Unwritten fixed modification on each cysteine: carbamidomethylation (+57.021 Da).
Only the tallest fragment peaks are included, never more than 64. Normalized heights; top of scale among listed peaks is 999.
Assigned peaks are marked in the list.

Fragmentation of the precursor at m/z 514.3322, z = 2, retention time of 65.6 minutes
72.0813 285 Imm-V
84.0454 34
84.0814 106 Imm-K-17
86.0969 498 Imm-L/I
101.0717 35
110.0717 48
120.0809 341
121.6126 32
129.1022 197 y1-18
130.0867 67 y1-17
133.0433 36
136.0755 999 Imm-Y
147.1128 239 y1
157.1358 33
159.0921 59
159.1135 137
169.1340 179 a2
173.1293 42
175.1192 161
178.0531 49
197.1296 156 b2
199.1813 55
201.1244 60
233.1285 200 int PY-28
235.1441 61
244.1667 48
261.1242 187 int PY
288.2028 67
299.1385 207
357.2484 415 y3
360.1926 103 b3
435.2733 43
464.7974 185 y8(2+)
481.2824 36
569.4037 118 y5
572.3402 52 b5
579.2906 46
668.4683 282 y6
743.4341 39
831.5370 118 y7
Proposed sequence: VPYVIVPLK, very high
Mods: none
Molecular formula: C52H86N10O11
Theoretical neutral mass: 1026.6478 Da
Explained intensity: 72%
Peptide ends: one end was not made by the enzyme

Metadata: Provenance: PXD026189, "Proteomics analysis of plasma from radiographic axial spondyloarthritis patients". Taxonomy: Homo sapiens. Protease used: trypsin. Mass spectrometer: Q Exactive HF.